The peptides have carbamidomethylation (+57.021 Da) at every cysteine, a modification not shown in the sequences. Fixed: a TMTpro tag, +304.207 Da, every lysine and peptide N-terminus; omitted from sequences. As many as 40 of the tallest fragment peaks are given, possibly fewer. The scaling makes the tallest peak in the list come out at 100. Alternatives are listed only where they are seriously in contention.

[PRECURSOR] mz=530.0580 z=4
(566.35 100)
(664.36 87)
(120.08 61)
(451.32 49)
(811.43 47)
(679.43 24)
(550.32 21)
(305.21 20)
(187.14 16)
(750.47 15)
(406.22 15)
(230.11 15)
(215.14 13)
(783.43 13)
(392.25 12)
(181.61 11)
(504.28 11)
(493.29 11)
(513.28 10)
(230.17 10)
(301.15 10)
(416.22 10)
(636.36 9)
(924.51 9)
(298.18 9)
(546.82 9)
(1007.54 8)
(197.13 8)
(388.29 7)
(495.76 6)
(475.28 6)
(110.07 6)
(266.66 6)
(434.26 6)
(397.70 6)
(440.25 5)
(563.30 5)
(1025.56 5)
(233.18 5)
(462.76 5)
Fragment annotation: 451.32 (y1 +K) | 566.35 (y2 +D) | 679.43 (y3 +I) | 750.47 (y4 +A) | 392.25 (b1 +S) | 493.29 (b2 +T) | 550.32 (b3 +G) | 664.36 (b4 +N) | 811.43 (b5 +F) | 924.51 (b6 +L) | 1025.56 (b7 +T) | 475.28 (b2-H2O) | 1007.54 (b7-H2O) | 636.36 (a4) | 783.43 (a5) | 187.14 (internal LT-CO) | 197.13 (internal LT-H2O) | 215.14 (internal LT) | 230.11 (internal TQ) | 301.15 (internal TQA) | 120.08 (imm. F) | 305.21 (intact tag)
Putative peptide: STGNFLTLTQAIDK 0.99
Precursor error: +0.2 ppm | Share of listed intensity explained: 80% | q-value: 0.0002 | Organism: Homo sapiens | Observed mass: 2116.203 Da | Residues the ladder does not order: L8-Q10

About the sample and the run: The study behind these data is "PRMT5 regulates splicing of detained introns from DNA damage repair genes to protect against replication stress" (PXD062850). The sample comes from Homo sapiens. Experimental condition: material: Merkel cell carcinoma cells. Cleavage enzyme: trypsin. Spectra were recorded on Orbitrap Eclipse using HCD fragmentation.